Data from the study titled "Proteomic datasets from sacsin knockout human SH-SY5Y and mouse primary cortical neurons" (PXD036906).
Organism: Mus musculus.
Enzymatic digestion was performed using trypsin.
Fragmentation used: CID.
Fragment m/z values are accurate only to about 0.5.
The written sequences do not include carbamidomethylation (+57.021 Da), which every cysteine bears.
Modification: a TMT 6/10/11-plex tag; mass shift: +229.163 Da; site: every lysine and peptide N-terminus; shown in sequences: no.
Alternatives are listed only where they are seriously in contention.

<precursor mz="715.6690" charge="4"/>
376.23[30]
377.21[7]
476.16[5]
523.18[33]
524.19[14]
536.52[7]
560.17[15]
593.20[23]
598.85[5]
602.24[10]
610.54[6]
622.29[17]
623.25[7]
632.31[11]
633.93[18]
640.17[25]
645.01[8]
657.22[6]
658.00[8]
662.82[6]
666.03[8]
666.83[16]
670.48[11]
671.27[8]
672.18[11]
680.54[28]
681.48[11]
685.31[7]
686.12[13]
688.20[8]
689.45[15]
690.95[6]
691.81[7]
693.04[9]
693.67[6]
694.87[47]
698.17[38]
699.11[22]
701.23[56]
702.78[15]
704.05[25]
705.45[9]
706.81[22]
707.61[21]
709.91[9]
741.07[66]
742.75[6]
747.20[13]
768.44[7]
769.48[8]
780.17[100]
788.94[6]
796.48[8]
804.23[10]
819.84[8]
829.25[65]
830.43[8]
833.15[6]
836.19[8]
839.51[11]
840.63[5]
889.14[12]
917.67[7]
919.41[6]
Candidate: RIIPAVASTNAVIAAVCATEVFK - 0.95
Modifications: only the fixed ones; Chemical formula: C123[13C]8H221N31[15N]2O35S; Matched intensity: 24%; Bond coverage: 7 of 22; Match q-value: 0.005; Protein match: NEDD8-activating enzyme E1 catalytic subunit (Uba3, Q8C878); Location: 308-330; Organism: Mus musculus; Neutral mass: 2858.647 Da; Residues the ladder does not order: R1-A5, V6-I13, C17-E20
Peak annotations:
376.23,y1
377.21,y1 isotope
523.18,y2
524.19,y2 isotope
622.29,y3
623.25,y3 isotope
768.44,b13 2+
780.17,b5
804.23,b14 2+ or y13 2+
839.51,b15 2+
889.14,b16 2+